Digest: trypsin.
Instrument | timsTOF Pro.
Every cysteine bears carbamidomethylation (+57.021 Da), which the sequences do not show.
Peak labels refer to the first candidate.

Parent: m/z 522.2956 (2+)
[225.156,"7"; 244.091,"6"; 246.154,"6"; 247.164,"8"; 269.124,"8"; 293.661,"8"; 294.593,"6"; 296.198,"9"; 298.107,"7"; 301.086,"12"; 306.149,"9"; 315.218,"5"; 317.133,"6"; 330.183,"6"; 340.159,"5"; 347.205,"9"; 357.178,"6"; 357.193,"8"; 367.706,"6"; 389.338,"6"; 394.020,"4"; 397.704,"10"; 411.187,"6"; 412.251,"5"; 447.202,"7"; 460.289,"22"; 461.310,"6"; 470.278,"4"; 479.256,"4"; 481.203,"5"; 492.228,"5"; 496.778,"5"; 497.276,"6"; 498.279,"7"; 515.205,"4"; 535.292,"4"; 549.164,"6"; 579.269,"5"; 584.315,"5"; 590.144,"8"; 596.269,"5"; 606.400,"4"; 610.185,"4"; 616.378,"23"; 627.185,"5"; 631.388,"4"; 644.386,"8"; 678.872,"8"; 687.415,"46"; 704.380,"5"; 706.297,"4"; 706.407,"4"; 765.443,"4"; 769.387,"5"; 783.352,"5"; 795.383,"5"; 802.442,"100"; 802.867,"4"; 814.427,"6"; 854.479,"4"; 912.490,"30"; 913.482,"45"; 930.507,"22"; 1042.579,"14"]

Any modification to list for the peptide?
No, there is none to report.

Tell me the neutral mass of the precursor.
1042.577 Da = 2 × (m/z − 1.00728).

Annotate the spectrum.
[(246.154, "y2 +AR"), (347.205, "y3 +T"), (460.289, "y4 +I"), (616.378, "y6 +GV"), (687.415, "y7 +A"), (802.442, "y8 +D"), (930.507, "y9 +Q"), (357.178, "b3 +LQD"), (584.315, "b6 +AGV"), (330.183, "y3-17"), (912.490, "y9-18"), (913.482, "y9-17"), (411.187, "b4-17"), (244.091, "int(QD)")]

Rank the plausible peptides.
LQDAGVITAR (prob. 99%)

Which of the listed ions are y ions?
y2, y3, y4, y6, y7, y8 and y9.